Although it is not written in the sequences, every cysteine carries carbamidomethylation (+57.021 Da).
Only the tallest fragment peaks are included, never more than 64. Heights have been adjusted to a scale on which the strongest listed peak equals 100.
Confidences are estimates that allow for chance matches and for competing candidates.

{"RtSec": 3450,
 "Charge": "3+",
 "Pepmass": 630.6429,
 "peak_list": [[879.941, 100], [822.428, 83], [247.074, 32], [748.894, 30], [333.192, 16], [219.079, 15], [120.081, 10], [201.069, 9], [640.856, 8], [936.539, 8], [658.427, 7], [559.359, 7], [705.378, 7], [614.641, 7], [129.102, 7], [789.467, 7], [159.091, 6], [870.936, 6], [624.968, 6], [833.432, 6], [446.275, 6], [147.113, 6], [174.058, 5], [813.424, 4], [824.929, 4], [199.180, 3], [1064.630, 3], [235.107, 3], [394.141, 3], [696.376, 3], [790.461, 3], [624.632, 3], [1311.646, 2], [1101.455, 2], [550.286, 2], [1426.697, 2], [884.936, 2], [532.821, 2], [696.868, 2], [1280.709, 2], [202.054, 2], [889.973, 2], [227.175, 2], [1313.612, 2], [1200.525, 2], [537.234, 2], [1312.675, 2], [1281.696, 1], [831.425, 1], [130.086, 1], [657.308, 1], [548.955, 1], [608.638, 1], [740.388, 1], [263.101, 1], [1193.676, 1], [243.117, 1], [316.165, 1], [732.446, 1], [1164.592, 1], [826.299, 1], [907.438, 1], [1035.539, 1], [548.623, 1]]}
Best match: MDFSESEKFMVLLWK (firm)
Modified residues: none; Elemental formula: C88H132N18O24S2; Monoisotopic mass: 1888.9103 Da; Error: -1.8 ppm; Explained intensity: 86%; Bonds covered: 14 of 14; Observed mass: 1888.907 Da; Order not fixed by the main ion series: none
Assignments:
879.94: y14++
822.43: y13++
247.07: b2
748.89: y12++
333.19: y2
219.08: a2
120.08: immonium F
640.86: y10++
936.54: y7
658.43: y5
559.36: y4
705.38: y11++
129.10: y1-H2O
789.47: y6
159.09: immonium W
870.94: y14-H2O++
624.97: precursor-NH3+++
446.28: y3
147.11: y1
813.42: y13-H2O++
199.18: int LL-CO
1064.63: y8
235.11: int FS
394.14: b3
696.38: y11-H2O++
1101.46: b9
532.82: y8++
696.87: y11-NH3++
1280.71: y10
227.18: int LL
130.09: y1-NH3
548.96: y13+++ 13C
740.39: y12-NH3++
263.10: int DF
1193.68: y9
316.17: y2-NH3
826.30: b7
548.62: y13+++

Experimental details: Note that fragmentation was by HCD. Material: synthetic peptides.